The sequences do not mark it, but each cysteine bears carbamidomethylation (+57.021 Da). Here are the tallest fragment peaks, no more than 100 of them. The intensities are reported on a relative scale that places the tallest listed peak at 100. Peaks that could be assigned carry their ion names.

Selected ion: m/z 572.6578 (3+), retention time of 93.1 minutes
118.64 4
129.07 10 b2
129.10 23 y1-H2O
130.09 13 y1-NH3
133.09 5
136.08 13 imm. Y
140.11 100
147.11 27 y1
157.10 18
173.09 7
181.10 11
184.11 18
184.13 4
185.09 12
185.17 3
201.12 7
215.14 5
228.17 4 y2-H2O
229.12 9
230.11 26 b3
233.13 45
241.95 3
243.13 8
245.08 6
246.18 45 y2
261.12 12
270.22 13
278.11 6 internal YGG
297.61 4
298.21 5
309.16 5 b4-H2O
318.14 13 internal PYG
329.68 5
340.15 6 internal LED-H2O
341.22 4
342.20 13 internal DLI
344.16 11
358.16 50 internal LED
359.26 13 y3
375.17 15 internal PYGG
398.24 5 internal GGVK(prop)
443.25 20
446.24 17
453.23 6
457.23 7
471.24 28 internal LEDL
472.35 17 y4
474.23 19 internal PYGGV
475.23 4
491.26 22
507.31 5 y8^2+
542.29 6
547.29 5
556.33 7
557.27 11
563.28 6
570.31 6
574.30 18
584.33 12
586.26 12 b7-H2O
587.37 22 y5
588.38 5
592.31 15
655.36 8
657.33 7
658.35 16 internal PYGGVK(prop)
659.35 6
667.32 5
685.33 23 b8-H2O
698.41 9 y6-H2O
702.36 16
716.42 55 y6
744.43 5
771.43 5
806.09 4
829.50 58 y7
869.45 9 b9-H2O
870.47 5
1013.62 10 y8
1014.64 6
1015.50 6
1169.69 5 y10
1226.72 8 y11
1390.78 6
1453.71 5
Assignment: GATPYGGVK(prop)LEDLIVK - probable
Mods: propionylation on K9; Chemical formula: C79H130N18O24; Share of listed intensity explained: 50%; Protein: Acetyl-CoA acetyltransferase, mitochondrial (Acat1, Q8QZT1); Organism: Mus musculus; Measured neutral mass: 1714.952 Da; Residues the ladder does not order: G1-A2, P4-Y5, G7-V8

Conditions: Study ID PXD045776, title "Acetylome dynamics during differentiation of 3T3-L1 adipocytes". The specimen is from Mus musculus. The proteins had been digested by trypsin. The instrument used was Q Exactive HF.